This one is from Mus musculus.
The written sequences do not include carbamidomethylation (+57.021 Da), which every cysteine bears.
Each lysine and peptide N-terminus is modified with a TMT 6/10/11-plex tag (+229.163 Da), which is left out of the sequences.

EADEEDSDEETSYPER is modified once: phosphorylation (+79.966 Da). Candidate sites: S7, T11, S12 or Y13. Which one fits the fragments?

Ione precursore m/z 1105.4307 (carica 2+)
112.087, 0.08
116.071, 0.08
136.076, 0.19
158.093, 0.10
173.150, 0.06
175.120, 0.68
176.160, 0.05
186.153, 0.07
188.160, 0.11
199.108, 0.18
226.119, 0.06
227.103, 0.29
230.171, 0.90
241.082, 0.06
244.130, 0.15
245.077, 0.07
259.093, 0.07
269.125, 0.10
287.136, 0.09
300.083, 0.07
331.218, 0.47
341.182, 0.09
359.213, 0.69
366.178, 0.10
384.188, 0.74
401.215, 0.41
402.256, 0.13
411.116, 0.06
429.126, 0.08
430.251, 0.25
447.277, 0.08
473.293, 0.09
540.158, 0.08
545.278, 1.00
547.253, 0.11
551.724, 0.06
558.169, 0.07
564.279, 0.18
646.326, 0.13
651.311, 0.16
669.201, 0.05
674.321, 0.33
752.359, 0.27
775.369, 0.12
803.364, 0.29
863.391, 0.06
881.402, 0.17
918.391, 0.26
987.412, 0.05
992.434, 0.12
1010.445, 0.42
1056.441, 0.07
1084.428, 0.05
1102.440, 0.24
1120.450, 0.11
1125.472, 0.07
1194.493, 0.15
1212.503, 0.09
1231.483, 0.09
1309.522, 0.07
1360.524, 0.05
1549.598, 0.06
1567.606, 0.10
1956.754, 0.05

Site = S7; peptide = EADEEDS(+79.97)DEETSYPER. The signal assigned to y6 at 752.359, y7 at 881.402 and y8 at 1010.445 is compatible with S7 and not with T11. Supporting ion data: y6 at 752.359, y7 at 881.402 and y8 at 1010.445. Fit: S7, not S12. It is S7, and not Y13, that fits y4 at 564.279, y6 at 752.359 and y8 at 1010.445.

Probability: 99%
Marked peaks: 175.12 (y1), 401.22 (y3), 564.28 (y4), 651.31 (y5), 752.36 (y6), 881.40 (y7), 1010.45 (y8), 1125.47 (y9), 359.21 (b1), 430.25 (b2), 545.28 (b3), 674.32 (b4), 803.36 (b5), 918.39 (b6), 158.09 (y1-NH3), 287.14 (y2-NH3), 384.19 (y3-NH3), 547.25 (y4-NH3), 863.39 (y7-H2O), 992.43 (y8-H2O), 1194.49 (y10-H3PO4), 1309.52 (y11-H3PO4), 1567.61 (y13-H3PO4), 987.41 (b7-H3PO4), 1102.44 (b8-H3PO4), 1231.48 (b9-H3PO4), 1360.52 (b10-H3PO4), 331.22 (a1), 402.26 (a2), 646.33 (a4), 775.37 (a5), 1056.44 (precursor-H3PO4²⁺), 199.11 (int PE-CO), 227.10 (int PE), 241.08 (int EE-H2O), 245.08 (int DE), 259.09 (int EE), 112.09 (immonium R-NH3), 136.08 (immonium Y), 230.17 (whole tag)